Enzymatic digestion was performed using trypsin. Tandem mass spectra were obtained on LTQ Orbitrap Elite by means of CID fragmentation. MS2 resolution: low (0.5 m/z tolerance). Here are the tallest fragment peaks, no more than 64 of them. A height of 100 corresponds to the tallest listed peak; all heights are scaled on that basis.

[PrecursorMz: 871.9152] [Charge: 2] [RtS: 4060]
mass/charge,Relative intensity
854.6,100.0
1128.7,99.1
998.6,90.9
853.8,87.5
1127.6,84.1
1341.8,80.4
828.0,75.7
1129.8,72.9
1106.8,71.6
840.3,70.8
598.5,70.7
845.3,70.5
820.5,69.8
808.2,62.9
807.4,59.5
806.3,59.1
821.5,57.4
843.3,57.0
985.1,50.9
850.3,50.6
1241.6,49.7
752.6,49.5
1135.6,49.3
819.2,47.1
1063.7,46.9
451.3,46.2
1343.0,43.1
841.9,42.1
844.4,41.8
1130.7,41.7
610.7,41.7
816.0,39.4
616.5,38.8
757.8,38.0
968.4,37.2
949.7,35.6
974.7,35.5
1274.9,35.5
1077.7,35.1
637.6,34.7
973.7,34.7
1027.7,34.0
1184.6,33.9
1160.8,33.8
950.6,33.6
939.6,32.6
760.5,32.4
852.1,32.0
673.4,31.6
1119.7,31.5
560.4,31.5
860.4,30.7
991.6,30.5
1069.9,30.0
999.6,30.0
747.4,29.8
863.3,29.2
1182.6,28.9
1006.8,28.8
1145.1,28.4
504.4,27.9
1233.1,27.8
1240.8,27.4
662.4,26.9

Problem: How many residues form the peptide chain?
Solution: Residues: 15.

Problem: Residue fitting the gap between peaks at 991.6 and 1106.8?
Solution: Gap of 115.2 observed, consistent with residue mass 115.0 for aspartate (D).

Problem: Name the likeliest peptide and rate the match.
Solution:
1) SSNITIEM(+15.99)VDSVFER	99%

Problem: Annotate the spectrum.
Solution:
* 451.3 = y3
* 598.5 = b6-H2O
* 616.5 = b6
* 637.6 = y5
* 662.4 = y11-H2O++
* 752.6 = y6
* 863.3 = prec-H2O++
* 991.6 = b9
* 998.6 = y8
* 999.6 = y8 M+1
* 1106.8 = b10
* 1127.6 = y9
* 1240.8 = y10
* 1341.8 = y11
* 1343.0 = y11 M+1

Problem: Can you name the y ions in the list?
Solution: y3, y5, y6, y8, y9, y10 and y11.

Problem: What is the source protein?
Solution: Ubiquitin-associated domain-containing protein (SAMEA1402399_00304, A0A170UVQ9), residues 3 to 17; the same sequence is also encoded elsewhere (other genes: 3).